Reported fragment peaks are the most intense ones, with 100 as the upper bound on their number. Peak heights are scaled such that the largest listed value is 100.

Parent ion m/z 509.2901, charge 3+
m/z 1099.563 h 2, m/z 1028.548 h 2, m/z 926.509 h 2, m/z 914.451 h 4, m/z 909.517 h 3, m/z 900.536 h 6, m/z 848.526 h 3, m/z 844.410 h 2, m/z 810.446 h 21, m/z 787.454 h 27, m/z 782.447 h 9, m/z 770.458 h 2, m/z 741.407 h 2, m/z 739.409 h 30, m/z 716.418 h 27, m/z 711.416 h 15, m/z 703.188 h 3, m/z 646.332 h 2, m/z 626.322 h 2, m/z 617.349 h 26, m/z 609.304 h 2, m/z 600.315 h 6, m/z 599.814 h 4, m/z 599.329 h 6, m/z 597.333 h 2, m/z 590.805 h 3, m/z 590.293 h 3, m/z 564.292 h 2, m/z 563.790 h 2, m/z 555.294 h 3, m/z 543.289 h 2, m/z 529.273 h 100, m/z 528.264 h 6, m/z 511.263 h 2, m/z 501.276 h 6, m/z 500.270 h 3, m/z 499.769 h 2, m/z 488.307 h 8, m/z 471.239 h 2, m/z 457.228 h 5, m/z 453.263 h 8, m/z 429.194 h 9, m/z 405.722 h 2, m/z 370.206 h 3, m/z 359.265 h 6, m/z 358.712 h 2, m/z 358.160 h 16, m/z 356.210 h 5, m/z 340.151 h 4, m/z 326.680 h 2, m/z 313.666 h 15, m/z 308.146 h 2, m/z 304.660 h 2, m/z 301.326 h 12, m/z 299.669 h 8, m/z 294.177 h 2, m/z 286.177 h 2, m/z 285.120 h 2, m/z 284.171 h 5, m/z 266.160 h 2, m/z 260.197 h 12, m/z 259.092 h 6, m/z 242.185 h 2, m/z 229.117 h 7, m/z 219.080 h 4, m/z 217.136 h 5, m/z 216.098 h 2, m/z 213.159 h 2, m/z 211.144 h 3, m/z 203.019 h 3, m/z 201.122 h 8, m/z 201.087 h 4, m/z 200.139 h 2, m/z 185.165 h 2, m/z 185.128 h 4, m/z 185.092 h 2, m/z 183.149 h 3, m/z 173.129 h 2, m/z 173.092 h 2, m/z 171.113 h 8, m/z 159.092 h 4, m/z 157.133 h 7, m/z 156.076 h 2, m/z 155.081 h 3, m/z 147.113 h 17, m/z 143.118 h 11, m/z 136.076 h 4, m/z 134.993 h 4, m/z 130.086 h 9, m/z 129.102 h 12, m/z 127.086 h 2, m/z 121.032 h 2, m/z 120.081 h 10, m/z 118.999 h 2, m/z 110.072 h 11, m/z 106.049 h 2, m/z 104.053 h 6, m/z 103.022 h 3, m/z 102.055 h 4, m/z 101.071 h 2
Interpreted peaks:
mz,ion
147.113,y1+
260.197,y2+
359.265,y3+
488.307,y4+
617.349,y5+
716.418,y6+
358.712,y6++
787.454,y7+
900.536,y8+
529.273,b5+
626.322,b6+
313.666,b6++
739.409,b7+
370.206,b7++
810.446,b8+
405.722,b8++
909.517,b9+
129.102,y1-H2O+
130.086,y1-NH3+
242.185,y2-H2O+
511.263,b5-H2O+
609.304,b6-NH3+
304.660,b6-H2O++
501.276,a5+
711.416,a7+
782.447,a8+
127.086,internal GP-CO
143.118,internal AV-CO
155.081,internal GP
157.133,internal LA-CO
171.113,internal AV
173.129,internal LS-CO
183.149,internal PL-CO
185.128,internal LA
185.165,internal VL-CO
201.122,internal LS
211.144,internal PL
213.159,internal VL
229.117,internal VE
259.092,internal EE
340.151,internal VEE-H2O
358.160,internal VEE
429.194,internal AVEE
457.228,internal VEEV
102.055,E immonium
Suggested sequence: DRLSGPLAVEEVLK
Probability correct: 98%
Also possible: none found
Molecular formula: C67H116N18O22
Share of listed intensity explained: 71%
Cleavages seen: 9 of 13
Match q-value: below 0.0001
Protein's organism: Mus musculus
Neutral mass: 1524.848 Da

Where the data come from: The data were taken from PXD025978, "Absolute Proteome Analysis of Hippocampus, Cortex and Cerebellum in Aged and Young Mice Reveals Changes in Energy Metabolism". The biological source of the sample is Mus musculus. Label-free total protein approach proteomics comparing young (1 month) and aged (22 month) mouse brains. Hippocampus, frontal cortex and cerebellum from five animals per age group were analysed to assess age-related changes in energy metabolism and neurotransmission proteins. Recorded for this sample: strain: C57BL/10J; extract: SDS lysate, MED FASP LysC and trypsin digest. The proteins had been digested by trypsin. Peptides were fragmented with HCD and the spectra were recorded on Q Exactive HF.